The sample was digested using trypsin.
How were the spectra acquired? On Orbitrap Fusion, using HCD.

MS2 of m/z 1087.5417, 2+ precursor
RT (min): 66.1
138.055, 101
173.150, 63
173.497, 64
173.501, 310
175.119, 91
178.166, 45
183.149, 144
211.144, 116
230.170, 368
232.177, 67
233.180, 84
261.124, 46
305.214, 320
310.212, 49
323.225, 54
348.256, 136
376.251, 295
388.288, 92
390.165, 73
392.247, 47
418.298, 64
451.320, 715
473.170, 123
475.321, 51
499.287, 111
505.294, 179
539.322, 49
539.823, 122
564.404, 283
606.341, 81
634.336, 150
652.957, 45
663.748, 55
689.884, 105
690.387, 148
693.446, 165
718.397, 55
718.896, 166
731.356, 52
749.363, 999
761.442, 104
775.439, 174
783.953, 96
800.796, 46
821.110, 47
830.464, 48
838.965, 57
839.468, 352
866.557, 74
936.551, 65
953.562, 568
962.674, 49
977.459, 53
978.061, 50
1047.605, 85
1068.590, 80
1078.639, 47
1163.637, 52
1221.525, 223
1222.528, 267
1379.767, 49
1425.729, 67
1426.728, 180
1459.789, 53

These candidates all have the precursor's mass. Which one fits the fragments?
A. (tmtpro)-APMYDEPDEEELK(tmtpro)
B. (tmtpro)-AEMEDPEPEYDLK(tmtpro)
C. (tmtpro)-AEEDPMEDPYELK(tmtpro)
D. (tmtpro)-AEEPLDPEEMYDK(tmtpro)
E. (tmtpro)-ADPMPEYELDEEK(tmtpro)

Choice C, (tmtpro)-AEEDPMEDPYELK(tmtpro). Matching the b and y ions to the spectrum gives 4 for A, 6 for B, 12 for C, 4 for D and 2 for E.

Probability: 99%
Peak annotations:
451.320  y_1
564.404  y_2
693.446  y_3
953.562  y_5
1068.590  y_6
1425.729  y_9
376.251  b_1
505.294  b_2
634.336  b_3
749.363  b_4
977.459  b_6
1221.525  b_8
731.356  b_4-H2O
348.256  a_1
606.341  a_3
261.124  int(PY)
390.165  int(PYE)
473.170  int(EDPM)
305.214  tag ion
1222.528  b_8 iso1